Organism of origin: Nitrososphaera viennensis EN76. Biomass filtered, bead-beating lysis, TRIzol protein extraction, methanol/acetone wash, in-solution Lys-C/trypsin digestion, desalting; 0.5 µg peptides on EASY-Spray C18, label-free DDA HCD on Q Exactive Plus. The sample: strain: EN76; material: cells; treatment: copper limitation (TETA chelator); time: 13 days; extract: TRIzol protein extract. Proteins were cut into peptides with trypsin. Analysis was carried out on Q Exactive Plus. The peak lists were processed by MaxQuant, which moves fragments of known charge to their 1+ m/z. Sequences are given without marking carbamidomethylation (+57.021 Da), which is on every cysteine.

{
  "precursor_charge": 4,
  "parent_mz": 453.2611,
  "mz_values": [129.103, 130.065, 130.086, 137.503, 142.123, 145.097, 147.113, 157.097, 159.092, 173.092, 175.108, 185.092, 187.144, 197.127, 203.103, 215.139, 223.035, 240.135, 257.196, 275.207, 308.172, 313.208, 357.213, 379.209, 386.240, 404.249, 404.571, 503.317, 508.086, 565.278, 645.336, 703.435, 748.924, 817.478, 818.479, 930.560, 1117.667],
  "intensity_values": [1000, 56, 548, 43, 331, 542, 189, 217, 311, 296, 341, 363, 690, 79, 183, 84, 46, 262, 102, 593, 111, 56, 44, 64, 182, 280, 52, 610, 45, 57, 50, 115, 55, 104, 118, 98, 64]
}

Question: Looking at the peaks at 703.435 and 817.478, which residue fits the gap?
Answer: A residue mass of 114.043, that of asparagine (N), matches the observed gap of 114.043.

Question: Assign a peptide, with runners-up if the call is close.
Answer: ITTAGIHWLNSIVEKK (confident, 99%)

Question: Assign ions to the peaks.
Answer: 129.103 [y1-18] | 130.086 [y1-17] | 145.097 [int TA-28] | 147.113 [y1] | 159.092 [imm. W] | 173.092 [int TA] | 175.108 [int TT-28] | 185.092 [int TT-18] | 187.144 [a2] | 197.127 [b2-18] | 203.103 [int TT] | 215.139 [b2] | 257.196 [y2-18] | 275.207 [y2] | 308.172 [int GIH] | 357.213 [int VEK] | 379.209 [int AGIH] | 386.240 [y3-18] | 404.249 [y3] | 503.317 [y4] | 703.435 [y6] | 817.478 [y7] | 930.560 [y8]

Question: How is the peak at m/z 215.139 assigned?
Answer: The m/z 215.139 peak is b2, meaning the first 2 residues (IT), charge 1+.

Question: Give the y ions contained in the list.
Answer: y1, y2, y3, y4, y6, y7 and y8.

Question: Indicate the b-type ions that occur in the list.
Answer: b2.

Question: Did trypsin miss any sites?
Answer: 1 altogether: after K15.